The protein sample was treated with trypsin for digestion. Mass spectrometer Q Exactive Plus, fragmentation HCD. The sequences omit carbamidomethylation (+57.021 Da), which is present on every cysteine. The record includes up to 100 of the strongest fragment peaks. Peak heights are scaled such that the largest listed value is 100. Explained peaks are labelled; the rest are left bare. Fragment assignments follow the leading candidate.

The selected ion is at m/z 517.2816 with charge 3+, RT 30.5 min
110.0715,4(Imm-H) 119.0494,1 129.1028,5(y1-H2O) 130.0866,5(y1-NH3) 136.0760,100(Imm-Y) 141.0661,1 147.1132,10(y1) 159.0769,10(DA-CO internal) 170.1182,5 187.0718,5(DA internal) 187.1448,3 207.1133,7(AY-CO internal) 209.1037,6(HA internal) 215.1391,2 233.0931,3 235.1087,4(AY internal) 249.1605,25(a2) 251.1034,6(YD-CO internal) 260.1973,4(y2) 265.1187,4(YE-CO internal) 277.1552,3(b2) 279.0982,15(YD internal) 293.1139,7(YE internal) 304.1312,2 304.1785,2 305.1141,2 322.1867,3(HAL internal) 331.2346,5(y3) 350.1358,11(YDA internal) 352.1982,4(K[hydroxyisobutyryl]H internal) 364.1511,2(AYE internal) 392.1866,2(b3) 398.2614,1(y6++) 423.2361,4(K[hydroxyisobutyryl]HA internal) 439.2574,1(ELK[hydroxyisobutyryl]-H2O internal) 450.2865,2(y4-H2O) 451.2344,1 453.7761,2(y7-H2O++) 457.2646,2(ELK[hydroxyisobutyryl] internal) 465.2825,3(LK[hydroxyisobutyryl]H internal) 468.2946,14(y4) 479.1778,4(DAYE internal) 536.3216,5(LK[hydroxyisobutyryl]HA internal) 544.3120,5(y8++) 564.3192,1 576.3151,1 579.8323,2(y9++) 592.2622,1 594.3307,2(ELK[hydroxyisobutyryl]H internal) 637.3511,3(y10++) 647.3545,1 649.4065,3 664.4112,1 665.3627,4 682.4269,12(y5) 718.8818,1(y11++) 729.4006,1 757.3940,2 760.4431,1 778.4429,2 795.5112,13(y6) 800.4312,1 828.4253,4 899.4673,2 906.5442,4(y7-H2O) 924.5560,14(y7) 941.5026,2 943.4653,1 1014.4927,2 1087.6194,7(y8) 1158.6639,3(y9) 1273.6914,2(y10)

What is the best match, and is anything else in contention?
* LYDAYELK[hydroxyisobutyryl]HALK | 90%

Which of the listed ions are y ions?
y1, y2, y3, y4, y5, y6, y7, y8, y9, y10 and y11.

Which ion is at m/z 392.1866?
Ion: b3. m/z: 392.1866. Corresponds to the first 3 residues (LYD), charge 1+.

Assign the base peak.
The ion observed at m/z 136.0760 is Imm-Y. It represents the immonium ion of tyrosine.

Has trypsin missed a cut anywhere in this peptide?
The peptide contains none.